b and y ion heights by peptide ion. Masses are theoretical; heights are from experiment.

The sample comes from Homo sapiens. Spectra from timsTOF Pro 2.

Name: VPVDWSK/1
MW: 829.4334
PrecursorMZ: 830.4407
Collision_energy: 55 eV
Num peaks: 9
234.145 26 y2
296.197 44 b3
411.224 59 b4
420.224 33 y3
535.251 100 y4
597.303 31 b5
634.320 87 y5
684.335 5 b6
731.372 28 y6

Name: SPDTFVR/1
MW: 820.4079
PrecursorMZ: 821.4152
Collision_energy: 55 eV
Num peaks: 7
300.119 100 b3
401.167 7 b4
421.256 39 y3
522.303 71 y4
637.330 60 y5
647.304 36 b6
734.383 52 y6

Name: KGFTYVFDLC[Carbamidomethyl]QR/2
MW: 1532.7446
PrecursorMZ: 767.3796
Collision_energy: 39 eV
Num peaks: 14
434.240 82 b4
463.208 43 y3
576.292 34 y4
597.303 42 b5
691.319 68 y5
696.372 100 b6
838.388 49 y6
937.456 57 y7
958.467 41 b8
1100.519 40 y8
1201.567 17 y9
1231.582 40 b10
1359.640 47 b11
1405.657 18 y11

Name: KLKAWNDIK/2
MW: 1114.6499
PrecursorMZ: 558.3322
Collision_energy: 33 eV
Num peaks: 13
260.197 14 y2
370.281 23 b3
375.224 21 y3
441.318 16 b4
489.267 15 y4
627.398 12 b5
675.346 15 y5
741.441 9 b6
746.383 55 y6
856.468 100 b7
874.478 15 y7
969.552 12 b8
987.562 21 y8

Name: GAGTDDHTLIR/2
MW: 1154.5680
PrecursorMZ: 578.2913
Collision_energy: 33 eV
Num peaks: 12
288.203 40 y2
402.162 31 b5
502.335 94 y4
639.394 100 y5
654.248 41 b7
754.421 60 y6
755.295 28 b8
868.380 27 b9
869.448 64 y7
970.495 27 y8
981.464 25 b10
1027.517 45 y9